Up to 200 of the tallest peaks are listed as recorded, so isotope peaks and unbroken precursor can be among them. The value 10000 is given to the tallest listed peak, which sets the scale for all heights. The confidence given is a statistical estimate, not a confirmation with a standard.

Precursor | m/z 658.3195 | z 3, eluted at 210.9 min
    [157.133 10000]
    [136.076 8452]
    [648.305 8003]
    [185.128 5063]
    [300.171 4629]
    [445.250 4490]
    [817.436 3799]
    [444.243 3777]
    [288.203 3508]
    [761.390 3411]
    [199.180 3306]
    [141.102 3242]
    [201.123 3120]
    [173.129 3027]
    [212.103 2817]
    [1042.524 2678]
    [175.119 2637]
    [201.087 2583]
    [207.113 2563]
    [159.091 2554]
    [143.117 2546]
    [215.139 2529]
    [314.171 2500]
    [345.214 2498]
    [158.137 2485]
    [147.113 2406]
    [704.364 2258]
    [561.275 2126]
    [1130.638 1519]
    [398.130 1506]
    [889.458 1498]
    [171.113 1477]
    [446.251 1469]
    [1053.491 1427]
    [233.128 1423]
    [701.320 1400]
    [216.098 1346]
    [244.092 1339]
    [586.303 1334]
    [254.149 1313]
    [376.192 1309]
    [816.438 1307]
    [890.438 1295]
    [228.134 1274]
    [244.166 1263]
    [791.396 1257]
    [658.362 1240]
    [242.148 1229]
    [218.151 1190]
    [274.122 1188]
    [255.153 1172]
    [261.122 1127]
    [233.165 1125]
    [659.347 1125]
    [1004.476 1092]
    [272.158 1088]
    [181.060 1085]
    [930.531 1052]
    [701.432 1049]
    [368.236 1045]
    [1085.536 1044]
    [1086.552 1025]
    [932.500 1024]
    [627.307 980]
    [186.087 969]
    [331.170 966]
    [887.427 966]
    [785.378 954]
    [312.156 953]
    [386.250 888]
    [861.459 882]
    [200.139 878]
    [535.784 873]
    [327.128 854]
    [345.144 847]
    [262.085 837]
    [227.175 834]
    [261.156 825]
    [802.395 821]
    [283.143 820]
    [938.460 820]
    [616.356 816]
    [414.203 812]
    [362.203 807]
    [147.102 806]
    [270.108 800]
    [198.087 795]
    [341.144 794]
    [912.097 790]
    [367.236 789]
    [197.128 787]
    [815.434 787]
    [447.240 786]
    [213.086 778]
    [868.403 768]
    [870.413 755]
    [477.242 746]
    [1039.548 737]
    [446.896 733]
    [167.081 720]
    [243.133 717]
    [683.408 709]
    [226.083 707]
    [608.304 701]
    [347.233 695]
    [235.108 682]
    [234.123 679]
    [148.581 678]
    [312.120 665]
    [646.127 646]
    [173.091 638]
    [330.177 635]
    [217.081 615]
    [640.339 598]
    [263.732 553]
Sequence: IWLDPNETNEISNANSR
Assignment confidence: high
Runners-up: n/a
Modified residues: none
Error: +4.1 ppm
Protein match: Ribosomal protein L19 (TRIADDRAFT_64417, B3SDH9)
Residues: 22-38
Observed mass: 1971.937 Da
Residues whose order the peaks leave open: I1-W2, L3-T8, N13-A14, N15-S16
Marked peaks:
- y6, 648.31
- b2, 300.17
- y7, 761.39
- y1, 175.12
- imm W, 159.09
- y5, 561.28
- y3, 376.19
- y8, 890.44
- y9, 1004.48

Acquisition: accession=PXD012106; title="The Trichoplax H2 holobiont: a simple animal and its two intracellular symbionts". Source species: Trichoplax sp. H2. Conditions of this sample: material: whole animals. Enzyme used for proteolysis: trypsin. Acquisition details: instrument Q Exactive, fragmentation HCD.